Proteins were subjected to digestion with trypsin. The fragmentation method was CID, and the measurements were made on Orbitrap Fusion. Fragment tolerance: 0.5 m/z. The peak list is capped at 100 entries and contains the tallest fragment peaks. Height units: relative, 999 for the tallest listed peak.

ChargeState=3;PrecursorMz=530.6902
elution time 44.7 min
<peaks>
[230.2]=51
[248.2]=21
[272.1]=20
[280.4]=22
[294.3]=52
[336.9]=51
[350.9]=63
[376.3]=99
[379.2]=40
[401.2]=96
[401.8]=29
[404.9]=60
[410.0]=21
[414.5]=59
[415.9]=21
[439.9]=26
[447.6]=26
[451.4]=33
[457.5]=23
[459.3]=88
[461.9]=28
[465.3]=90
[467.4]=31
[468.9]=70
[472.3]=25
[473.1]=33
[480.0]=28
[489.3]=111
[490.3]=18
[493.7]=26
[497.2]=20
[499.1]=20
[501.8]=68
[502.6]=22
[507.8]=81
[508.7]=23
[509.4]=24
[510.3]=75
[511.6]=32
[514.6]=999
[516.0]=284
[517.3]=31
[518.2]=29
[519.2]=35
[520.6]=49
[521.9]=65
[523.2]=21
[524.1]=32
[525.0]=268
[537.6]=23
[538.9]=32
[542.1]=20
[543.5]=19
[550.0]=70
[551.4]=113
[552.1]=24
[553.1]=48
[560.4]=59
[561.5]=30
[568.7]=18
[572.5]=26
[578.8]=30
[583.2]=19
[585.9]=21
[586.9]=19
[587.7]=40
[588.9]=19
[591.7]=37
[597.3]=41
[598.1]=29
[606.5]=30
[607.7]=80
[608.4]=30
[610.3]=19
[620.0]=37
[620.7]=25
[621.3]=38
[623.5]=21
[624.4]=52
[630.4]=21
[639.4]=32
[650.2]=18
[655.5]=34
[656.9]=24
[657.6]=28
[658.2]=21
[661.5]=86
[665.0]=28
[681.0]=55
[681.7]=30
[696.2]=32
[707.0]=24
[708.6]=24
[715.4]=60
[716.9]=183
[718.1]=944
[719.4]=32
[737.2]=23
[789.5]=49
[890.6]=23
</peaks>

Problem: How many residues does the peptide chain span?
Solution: 8 amino acid residues.

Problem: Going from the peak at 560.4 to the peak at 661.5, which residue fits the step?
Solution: gap=101.1; residue=threonine (T); residue mass=101.0

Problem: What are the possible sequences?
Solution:
  (+229.16)-K(+229.16)ITQTALK(+229.16) (99%)

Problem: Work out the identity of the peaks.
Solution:
mz,ion
376.3,y1+
489.3,y2+
560.4,y3+
661.5,y4+
789.5,y5+
890.6,y6+
401.2,b3++
465.3,b4++
516.0,b5++
551.4,b6++
607.7,b7++
525.0,prec-H2O+++
490.3,y2+ isotope

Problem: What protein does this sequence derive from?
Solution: Lysophosphatidylcholine acyltransferase 2 (LPCAT2, Q7L5N7), residues 105 to 112.